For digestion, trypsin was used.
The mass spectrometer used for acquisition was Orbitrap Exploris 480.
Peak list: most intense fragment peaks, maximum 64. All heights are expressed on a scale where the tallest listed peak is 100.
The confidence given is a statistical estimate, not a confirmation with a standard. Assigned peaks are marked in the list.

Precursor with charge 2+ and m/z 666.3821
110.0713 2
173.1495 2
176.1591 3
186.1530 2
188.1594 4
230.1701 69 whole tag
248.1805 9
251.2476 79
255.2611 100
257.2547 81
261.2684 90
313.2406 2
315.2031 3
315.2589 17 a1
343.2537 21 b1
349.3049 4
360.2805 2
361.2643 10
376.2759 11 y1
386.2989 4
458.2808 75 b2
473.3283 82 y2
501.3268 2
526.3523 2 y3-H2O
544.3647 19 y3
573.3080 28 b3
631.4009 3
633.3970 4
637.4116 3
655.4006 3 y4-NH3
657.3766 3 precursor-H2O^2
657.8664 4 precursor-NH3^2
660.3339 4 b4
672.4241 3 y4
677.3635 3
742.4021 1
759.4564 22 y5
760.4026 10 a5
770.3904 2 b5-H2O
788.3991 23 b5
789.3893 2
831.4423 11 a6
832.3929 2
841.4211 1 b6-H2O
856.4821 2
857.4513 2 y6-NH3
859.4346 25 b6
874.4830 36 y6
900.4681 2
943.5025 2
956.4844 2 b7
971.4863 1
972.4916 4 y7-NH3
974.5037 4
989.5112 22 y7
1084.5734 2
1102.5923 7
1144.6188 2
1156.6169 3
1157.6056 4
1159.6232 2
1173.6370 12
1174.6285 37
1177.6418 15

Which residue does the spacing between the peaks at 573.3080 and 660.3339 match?
The observed gap, 87.0259, agrees with the residue mass of serine (S), 87.0320.

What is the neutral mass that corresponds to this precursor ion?
1330.750 Da, obtained as 2 × (m/z − 1.00728).

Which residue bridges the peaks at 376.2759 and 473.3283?
The separation is 97.0524, consistent with proline (P) at residue mass 97.0528.

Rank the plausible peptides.
1. [TMT6plex]-LN[Deamidated]DSQAPK[TMT6plex] | confident

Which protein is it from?
Immunoglobulin G-binding protein A (spa, P38507, Staphylococcus aureus), residues 85 to 92.

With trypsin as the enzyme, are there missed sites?
No site was missed.